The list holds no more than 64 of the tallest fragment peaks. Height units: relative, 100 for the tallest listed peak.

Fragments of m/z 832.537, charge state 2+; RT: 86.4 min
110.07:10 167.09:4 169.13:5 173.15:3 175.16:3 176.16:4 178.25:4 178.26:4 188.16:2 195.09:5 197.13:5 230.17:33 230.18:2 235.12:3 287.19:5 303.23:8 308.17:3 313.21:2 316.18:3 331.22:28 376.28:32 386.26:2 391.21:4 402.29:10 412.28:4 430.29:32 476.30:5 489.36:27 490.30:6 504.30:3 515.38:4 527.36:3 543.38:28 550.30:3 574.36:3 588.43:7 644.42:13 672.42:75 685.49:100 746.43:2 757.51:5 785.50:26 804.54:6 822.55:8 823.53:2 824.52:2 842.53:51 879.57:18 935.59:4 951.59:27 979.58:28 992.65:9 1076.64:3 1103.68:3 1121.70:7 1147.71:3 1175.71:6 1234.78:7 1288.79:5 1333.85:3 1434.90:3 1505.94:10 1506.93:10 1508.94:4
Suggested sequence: [+229.1629]-TVLEIGHPVIK[+229.1629]
Conf.: 99%
PTMs: a TMT 6/10/11-plex tag on the N-terminus and a TMT 6/10/11-plex tag on K11 | Chemical formula: C72[13C]8H136N16[15N]2O19 | Calculated monoisotopic mass: 1663.0438 Da | Bonds covered: 10 of 10 | Protein match: UspA domain protein (Dhaf_0384, B8G1S8) | Position in protein: 85-95 | Organism: Desulfitobacterium hafniense | Measured neutral mass: 1663.059 Da | Order not fixed by the main ion series: none
Matched peaks: 685.49: y_4, 672.42: b_4, 842.53: b_6, 230.17: cleaved tag, 376.28: y_1, 430.29: b_2, 543.38: b_3, 331.22: b_1, 979.58: b_7, 489.36: y_2, 951.59: a_7, 785.50: b_5, 879.57: y_6, 644.42: a_4, 110.07: imm(H), 402.29: a_2, 992.65: y_7, 822.55: y_5, 303.23: a_1, 588.43: y_3, 1121.70: y_8, 1234.78: y_9, 1175.71: b_9, 490.30: b_7 2+, 757.51: a_5, 197.13: int PV, 195.09: int GH, 1288.79: b_10, 169.13: int PV-CO, 515.38: a_3, 167.09: int GH-CO, 412.28: b_2-H2O, 391.21: int GHPV, 235.12: int HP, 308.17: int IGH, 1333.85: y_10, 1147.71: a_9, 1076.64: b_8, 1103.68: y_8-H2O, 823.53: precursor-H2O 2+, 824.52: b_6-H2O

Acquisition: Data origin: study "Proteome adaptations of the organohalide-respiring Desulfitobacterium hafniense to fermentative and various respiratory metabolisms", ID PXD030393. This sample is of Desulfitobacterium hafniense DCB-2 origin. Experimental condition: strain: DCB-2; material: cells; extract: OFF-Gel peptide fraction; fraction: 09. Peptides were produced with trypsin as the protease. Fragmentation: HCD; instrument: Orbitrap Fusion Lumos.